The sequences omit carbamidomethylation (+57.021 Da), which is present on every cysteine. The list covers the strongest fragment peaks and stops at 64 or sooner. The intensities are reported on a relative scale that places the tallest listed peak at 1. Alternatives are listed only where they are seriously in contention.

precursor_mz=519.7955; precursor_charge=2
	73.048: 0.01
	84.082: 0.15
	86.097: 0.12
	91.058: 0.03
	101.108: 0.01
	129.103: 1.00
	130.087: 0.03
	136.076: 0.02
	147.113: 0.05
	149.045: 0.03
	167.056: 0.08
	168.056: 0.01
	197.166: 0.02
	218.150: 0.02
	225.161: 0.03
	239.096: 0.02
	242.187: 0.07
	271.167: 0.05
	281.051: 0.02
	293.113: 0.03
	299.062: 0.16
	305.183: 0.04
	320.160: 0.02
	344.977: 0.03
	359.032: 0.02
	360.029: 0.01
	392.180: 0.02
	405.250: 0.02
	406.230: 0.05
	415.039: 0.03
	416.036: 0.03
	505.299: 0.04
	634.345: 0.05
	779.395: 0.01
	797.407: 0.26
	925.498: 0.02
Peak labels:
mz,ion
129.10,y1-H2O
797.41,y7
84.08,K-NH3 immonium
86.10,L/I immonium
242.19,b2
634.35,y6
147.11,y1
406.23,y4
305.18,y3
505.30,y5
130.09,y1-NH3
225.16,b2-NH3
405.25,b3
136.08,Y immonium
218.15,y2
925.50,y8
392.18,YEV internal
779.40,y7-H2O
101.11,K immonium
Suggested sequence: LKYEVTSAK
Probability correct: 99%
Mods: none
Calculated mass: 1037.5757 Da
Matched intensity: 77%
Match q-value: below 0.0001
Species: Leishmania tarentolae
Measured neutral mass: 1037.576 Da

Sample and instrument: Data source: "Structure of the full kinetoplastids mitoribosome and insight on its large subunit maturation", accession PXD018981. The study covers Leishmania tarentolae and Trypanosoma cruzi cruzi. The digest was prepared with trypsin. The spectra were recorded on Q Exactive.